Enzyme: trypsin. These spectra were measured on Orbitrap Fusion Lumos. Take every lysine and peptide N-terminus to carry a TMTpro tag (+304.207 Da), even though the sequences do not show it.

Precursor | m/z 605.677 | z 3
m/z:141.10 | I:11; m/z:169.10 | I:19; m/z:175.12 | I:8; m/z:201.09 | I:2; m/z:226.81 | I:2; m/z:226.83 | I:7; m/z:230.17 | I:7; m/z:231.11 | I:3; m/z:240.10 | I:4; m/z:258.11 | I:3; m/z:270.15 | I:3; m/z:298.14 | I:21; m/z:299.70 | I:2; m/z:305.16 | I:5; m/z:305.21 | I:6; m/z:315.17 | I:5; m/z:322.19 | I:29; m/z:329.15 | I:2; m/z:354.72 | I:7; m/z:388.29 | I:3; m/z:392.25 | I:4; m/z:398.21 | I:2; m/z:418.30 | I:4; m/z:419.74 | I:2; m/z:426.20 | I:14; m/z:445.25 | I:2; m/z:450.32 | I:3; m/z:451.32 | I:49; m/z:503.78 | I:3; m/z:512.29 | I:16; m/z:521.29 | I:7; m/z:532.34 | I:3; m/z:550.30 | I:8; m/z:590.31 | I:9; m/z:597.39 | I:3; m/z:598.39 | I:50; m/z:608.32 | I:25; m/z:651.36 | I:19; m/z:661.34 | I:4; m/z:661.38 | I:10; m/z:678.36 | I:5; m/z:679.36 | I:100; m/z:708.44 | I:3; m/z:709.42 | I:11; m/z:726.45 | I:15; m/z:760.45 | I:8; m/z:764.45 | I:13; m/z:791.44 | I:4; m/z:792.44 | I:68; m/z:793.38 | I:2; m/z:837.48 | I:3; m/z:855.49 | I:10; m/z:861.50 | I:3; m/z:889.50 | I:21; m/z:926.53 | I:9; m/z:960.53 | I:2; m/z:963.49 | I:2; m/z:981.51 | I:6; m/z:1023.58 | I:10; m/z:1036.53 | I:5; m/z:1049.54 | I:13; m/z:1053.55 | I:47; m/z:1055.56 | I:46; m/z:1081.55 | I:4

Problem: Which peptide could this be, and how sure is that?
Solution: SESAIPAEQFK (secure, 99%)

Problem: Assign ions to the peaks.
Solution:
451.32  y1
598.39  y2
299.70  y2²⁺
726.45  y3
855.49  y4
926.53  y5
1023.58  y6
512.29  y6²⁺
392.25  b1
521.29  b2
608.32  b3
679.36  b4
792.44  b5
889.50  b6
960.53  b7
708.44  y3-H2O
709.42  y3-NH3
837.48  y4-H2O
419.74  y4-NH3²⁺
503.78  y6-NH3²⁺
590.31  b3-H2O
661.34  b4-H2O
651.36  a4
764.45  a5
861.50  a6
141.10  int PA-CO
169.10  int PA
201.09  int AE
240.10  int EQ-H2O
258.11  int EQ
298.14  int PAE
329.15  int AEQ
426.20  int PAEQ
305.21  intact tag